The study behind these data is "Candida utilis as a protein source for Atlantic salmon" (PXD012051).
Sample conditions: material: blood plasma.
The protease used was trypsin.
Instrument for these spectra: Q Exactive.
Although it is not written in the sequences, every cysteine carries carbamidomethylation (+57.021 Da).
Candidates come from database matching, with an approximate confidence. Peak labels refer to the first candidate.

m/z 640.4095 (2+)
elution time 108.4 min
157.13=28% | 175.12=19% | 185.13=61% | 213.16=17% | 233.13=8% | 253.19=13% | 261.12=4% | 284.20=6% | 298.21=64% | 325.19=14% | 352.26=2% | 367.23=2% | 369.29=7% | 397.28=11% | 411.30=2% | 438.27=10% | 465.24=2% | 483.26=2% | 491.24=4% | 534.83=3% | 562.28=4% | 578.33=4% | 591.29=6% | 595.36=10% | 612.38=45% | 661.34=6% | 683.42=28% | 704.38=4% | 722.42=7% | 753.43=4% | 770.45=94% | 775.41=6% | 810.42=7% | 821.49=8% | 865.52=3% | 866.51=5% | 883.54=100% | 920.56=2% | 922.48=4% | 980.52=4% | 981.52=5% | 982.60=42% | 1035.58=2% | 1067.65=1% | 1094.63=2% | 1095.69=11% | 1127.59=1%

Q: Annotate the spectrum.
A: 157.13 is a(2), 175.12 is y(1), 185.13 is b(2), 213.16 is internal-LV, 298.21 is b(3), 325.19 is internal-PNL, 369.29 is a(4), 397.28 is b(4), 438.27 is internal-PNLL, 595.36 is y(5)-NH3, 612.38 is y(5), 683.42 is y(6), 753.43 is y(7)-NH3, 770.45 is y(7), 865.52 is y(8)-H2O, 866.51 is y(8)-NH3, 883.54 is y(8), 982.60 is y(9), 1095.69 is y(10)

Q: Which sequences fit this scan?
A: ALLVLSAPNLLR (confidence 0.99)